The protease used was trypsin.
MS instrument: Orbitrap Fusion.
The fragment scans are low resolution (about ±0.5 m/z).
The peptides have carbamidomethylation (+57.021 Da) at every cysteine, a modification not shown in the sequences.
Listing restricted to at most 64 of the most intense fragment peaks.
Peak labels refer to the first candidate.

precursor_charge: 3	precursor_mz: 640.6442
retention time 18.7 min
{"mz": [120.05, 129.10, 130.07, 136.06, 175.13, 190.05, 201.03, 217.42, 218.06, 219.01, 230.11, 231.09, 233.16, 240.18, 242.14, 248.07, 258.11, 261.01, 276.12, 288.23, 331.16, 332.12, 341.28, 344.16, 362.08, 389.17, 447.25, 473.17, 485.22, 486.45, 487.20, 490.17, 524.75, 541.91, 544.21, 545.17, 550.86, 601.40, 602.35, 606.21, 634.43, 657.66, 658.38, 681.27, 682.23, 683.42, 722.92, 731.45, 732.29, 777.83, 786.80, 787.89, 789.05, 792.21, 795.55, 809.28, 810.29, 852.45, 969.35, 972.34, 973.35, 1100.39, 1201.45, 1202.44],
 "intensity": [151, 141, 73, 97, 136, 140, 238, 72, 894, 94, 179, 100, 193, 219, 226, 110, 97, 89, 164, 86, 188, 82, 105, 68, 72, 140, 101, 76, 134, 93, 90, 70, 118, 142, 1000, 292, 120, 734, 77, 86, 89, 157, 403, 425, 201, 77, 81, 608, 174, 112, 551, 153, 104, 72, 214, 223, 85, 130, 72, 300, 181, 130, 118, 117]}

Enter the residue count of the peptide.
A total of 16 residues.

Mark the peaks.
* 175.13 = y1
* 447.25 = y4
* 544.21 = y5
* 681.27 = y6
* 341.28 = y6 2+
* 972.34 = y8
* 487.20 = y8 2+
* 1100.39 = y9
* 550.86 = y9 2+
* 1201.45 = y10
* 601.40 = y10 2+
* 657.66 = y11 2+
* 731.45 = y12 2+
* 795.55 = y13 2+
* 218.06 = b2
* 331.16 = b3
* 606.21 = b5
* 190.05 = a2
* 809.28 = y7 or b14 2+
* 120.05 = imm F
* 136.06 = imm Y
* 545.17 = y5 isotope
* 682.23 = y6 isotope
* 973.35 = y8 isotope

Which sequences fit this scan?
GCIQFITQYQHPSGQR, 99%

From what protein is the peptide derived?
Protein transport protein SEC23 (Sec23, A0A0B4K5Z8, Drosophila melanogaster), residues 485 to 500.

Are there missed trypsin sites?
No missed cleavages.

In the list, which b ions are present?
b2, b3 and b5.

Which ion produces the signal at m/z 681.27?
The ion at m/z 681.27 is y6, corresponding to the last 6 residues (HPSGQR), charge 1+.